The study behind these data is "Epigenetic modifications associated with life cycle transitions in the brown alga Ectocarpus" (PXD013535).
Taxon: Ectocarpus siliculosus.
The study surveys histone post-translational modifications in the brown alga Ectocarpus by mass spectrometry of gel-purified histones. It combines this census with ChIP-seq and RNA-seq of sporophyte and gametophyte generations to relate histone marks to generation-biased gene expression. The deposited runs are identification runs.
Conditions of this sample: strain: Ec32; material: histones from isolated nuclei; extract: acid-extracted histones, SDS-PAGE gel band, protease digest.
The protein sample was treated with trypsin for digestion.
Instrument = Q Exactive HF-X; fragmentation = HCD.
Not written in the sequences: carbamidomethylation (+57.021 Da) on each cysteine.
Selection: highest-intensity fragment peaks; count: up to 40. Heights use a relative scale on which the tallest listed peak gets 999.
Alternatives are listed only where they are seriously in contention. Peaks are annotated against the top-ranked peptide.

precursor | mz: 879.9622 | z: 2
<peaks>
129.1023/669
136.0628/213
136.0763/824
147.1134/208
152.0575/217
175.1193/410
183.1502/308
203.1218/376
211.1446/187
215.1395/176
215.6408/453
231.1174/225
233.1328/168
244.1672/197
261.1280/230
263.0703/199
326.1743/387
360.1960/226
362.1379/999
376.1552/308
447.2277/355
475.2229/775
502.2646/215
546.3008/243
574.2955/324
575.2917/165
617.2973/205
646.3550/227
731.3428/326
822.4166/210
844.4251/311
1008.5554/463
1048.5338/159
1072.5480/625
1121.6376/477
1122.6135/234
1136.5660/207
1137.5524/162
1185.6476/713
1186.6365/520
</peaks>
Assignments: y1-H2O at 129.1023 | y1 at 147.1134 | int M[Oxidation]LV at 360.1960 | b3 at 362.1379 | int DM[Oxidation]L at 376.1552 | a4 at 447.2277 | b4 at 475.2229 | a5 at 546.3008 | b5 at 574.2955 | y10-CH4SO at 1008.5554 | y10 at 1072.5480 | y11-CH4SO at 1121.6376 | y11 at 1185.6476
Best hit: VDM[Oxidation]LVIGGGM[Oxidation]VFTFLK
Reliability: probable
Alternatives: nothing close
Molecular formula: C81H131N17O22S2; Precursor error: +0.1 ppm; Bonds covered: 5 of 15; Source protein: Phosphoglycerate kinase (PGK, D8LEV5); Taxon: Ectocarpus siliculosus; Order not fixed by the main ion series: V1-M3, G7-L15